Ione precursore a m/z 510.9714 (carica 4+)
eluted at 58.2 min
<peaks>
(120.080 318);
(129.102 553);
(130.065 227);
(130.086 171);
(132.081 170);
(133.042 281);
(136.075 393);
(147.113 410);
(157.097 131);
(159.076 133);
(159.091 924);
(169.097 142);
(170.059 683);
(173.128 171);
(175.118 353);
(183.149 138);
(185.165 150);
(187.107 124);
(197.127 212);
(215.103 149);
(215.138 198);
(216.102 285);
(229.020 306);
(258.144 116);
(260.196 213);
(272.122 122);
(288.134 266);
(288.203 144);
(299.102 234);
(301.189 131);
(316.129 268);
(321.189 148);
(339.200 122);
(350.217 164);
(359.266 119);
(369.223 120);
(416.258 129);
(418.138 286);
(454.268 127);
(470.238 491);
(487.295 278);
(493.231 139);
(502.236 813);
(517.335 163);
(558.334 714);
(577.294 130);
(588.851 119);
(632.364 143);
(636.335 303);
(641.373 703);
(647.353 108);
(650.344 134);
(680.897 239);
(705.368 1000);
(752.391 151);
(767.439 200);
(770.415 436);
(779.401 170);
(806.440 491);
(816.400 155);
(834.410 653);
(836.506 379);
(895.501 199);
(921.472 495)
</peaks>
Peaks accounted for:
y1: 175.118
y4: 577.294
b3: 418.138
a1: 133.042
Peptide: C[Carbamidomethyl]QELC[Carbamidomethyl]C[Carbamidomethyl]ELEELQHHR
Estimated probability: 60%
Neutral mass: 2039.856 Da
Likely interfering peptide: VIHLSNLPHSGYSDSAVLK [z=4] - y1 147.113, y2 260.196, b3 350.217, y3 359.266, y5 517.335, y6 632.364

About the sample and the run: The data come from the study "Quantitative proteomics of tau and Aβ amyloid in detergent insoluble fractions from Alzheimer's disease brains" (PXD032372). Biological source: Homo sapiens. The sample: material: frontal cortex; clinical group: Alzheimer's disease. Digestion: trypsin. The instrument was Orbitrap Eclipse, and the fragmentation method was HCD.